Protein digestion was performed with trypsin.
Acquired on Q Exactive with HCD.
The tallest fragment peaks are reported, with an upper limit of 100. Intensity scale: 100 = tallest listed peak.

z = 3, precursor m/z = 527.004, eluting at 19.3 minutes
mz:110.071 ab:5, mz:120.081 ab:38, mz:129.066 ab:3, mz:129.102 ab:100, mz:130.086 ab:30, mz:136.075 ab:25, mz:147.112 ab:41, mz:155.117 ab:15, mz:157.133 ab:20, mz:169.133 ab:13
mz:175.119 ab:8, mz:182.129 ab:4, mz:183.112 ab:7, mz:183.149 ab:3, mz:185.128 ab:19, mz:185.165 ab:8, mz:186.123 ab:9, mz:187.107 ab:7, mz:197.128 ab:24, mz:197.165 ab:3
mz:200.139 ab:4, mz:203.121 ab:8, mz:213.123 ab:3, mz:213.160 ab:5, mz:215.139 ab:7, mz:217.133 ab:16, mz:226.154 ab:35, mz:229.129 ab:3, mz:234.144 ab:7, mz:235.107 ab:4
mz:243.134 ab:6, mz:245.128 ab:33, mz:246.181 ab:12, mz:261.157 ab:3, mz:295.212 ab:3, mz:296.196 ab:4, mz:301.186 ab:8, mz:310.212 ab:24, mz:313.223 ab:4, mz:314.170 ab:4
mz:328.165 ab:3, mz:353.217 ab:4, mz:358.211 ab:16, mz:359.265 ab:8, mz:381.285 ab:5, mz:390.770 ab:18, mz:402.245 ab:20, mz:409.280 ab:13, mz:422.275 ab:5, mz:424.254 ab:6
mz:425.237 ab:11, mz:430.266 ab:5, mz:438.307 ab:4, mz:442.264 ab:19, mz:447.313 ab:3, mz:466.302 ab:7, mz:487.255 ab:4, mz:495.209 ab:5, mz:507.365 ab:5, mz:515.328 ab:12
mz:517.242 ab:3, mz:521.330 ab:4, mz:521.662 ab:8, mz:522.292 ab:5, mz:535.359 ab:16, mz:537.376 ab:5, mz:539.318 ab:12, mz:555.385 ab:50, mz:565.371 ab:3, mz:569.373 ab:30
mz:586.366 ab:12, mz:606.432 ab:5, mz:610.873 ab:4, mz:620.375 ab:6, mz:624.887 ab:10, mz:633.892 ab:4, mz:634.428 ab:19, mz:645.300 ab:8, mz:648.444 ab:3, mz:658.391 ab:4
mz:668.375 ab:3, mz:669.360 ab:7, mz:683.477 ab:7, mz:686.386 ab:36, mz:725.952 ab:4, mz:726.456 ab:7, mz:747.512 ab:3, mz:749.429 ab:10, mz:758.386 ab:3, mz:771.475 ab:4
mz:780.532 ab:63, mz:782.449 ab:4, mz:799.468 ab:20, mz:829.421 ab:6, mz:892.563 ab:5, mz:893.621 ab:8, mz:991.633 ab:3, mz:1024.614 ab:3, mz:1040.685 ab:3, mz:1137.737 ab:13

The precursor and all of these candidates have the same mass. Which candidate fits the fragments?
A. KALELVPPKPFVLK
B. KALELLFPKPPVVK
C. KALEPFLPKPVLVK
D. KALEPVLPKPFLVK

C

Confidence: 0.99
Identified fragments:
ion	m/z
imm F	120.081
y(1)-H2O	129.102
y(1)-NH3	130.086
y(1)	147.112
int(AL-CO)	157.133
int(PV-CO)	169.133
b(2)-H2O	182.129
b(2)-NH3	183.112
int(AL)	185.128
int(VL-CO)	185.165
int(PV)	197.128
b(2)	200.139
b(4)-NH3++	213.123
int(VL)	213.160
int(LE-CO)	215.139
int(PF-CO)	217.133
int(PK)	226.154
int(LE)	243.134
int(PF)	245.128
y(2)	246.181
b(5)-H2O++	261.157
b(3)-H2O	295.212
b(3)-NH3	296.196
int(PVL)	310.212
b(3)	313.223
int(ALE)	314.170
int(PFL)	358.211
y(3)	359.265
y(7)++	390.770
int(PVLV)	409.280
int(PKPV)	422.275
b(4)-H2O	424.254
b(4)-NH3	425.237
int(KPVL)	438.307
b(4)	442.264
y(8)++	447.313
int(LEPF)	487.255
p-NH3+++	521.330
b(5)-NH3	522.292
int(PKPVL)	535.359
b(5)	539.318
y(5)	555.385
y(10)++	569.373
b(11)++	610.873
y(11)-H2O++	624.887
y(11)++	633.892
int(PKPVLV)	634.428
a(6)	658.391
b(6)-H2O	668.375
b(6)-NH3	669.360
y(6)	683.477
b(6)	686.386
y(13)++	725.952
y(13)++ M+1	726.456
a(7)	771.475
y(7)	780.532
b(7)-NH3	782.449
b(7)	799.468
y(8)	893.621
b(9)	1024.614
y(9)	1040.685
y(10)	1137.737